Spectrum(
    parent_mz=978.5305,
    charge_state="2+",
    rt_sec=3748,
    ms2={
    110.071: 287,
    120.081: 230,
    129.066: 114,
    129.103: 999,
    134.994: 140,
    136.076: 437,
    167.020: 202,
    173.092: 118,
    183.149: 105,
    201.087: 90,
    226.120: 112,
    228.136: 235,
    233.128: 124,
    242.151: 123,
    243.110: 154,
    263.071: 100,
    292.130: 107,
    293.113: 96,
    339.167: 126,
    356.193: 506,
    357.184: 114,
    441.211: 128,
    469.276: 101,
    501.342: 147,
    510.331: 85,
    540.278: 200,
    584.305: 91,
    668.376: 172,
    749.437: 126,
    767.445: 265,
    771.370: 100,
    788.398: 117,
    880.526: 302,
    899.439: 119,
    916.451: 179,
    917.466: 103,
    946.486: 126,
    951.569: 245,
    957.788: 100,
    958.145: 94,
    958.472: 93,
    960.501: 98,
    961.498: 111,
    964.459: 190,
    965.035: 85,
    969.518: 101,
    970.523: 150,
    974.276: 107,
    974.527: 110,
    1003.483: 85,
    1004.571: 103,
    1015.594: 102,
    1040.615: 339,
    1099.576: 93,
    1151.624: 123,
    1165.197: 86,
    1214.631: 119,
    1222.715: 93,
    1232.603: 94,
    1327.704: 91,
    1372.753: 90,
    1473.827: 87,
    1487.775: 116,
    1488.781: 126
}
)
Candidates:
#1 LNQLDGFQPNTQVKVIAA: 90%
Modifications: none
Monoisotopic mass: 1955.0476 Da
Precursor error: -0.6 ppm
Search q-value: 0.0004
Protein's organism: Homo sapiens
Neutral mass: 1955.046 Da
Explained peaks:
mz,ion
501.342,y5
1040.615,y10
1372.753,y13
1487.775,y14
228.136,b2
356.193,b3
469.276,b4
584.305,b5
788.398,b7
916.451,b8
1151.624,y11-NH3
339.167,b3-NH3
771.370,b7-NH3
899.439,b8-NH3
969.518,p-H2O++
441.211,internal-QPNT
540.278,internal-PNTQV
668.376,internal-PNTQVK
120.081,imm. F
1488.781,y14 isotope

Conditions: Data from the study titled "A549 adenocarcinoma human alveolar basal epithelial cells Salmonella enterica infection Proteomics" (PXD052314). Species in the dataset: Escherichia coli and Homo sapiens. Recorded for this sample: strain: A549; material: cells. The peptides were measured without protease digestion. Instrument used: Orbitrap Exploris 480. Fragmentation used: HCD.